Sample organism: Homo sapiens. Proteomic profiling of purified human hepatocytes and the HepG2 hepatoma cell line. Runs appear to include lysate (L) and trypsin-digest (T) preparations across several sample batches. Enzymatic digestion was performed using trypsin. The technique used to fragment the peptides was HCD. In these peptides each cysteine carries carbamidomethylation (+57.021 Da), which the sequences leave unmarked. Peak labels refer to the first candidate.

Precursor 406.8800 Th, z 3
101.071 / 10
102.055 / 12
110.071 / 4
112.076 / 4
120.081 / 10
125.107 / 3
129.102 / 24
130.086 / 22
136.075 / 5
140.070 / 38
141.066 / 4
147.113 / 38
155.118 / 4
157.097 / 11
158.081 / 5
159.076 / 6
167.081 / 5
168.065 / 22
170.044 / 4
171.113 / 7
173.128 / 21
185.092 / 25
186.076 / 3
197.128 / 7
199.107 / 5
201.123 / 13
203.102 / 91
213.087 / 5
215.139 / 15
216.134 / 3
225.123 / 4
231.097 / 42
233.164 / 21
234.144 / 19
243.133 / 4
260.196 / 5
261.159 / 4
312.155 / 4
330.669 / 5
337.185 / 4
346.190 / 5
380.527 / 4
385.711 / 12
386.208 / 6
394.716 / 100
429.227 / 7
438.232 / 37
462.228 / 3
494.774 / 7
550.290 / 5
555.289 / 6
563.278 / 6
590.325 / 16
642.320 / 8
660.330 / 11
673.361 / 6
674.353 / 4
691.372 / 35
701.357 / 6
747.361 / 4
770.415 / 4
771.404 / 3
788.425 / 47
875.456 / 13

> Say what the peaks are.
102.055 → Imm-E
129.102 → y1-H2O
130.086 → y1-NH3
147.113 → y1
157.097 → internal SP-CO
167.081 → internal SP-H2O
171.113 → internal PT-CO
173.128 → internal LS-CO
185.092 → internal SP
199.107 → internal PT
201.123 → internal LS
203.102 → a2
213.087 → b2-H2O
215.139 → internal EL-CO
216.134 → y2-H2O
225.123 → internal EL-H2O
231.097 → b2
234.144 → y2
243.133 → internal EL
337.185 → y6-H2O++
346.190 → y6++
385.711 → y7-H2O++
394.716 → y7++
429.227 → y8-H2O++
438.232 → y8++
494.774 → y9++
550.290 → y10-H2O++
555.289 → internal PTARE
590.325 → y5
642.320 → internal PTARES
673.361 → y6-H2O
691.372 → y6
770.415 → y7-H2O
771.404 → y7-NH3
788.425 → y7
875.456 → y8

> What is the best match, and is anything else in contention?
TELSPTARESK - 0.90

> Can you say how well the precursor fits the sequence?
The theoretical value, m/z 406.8823, yields a relative error of -5.7 ppm.

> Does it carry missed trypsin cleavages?
1 skipped, after R8.

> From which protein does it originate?
Sodium-dependent phosphate transport protein 4 (SLC17A3, O00476), residues 5 to 15.

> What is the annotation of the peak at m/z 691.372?
The ion at m/z 691.372 is y6, corresponding to the last 6 residues (TARESK), charge 1+.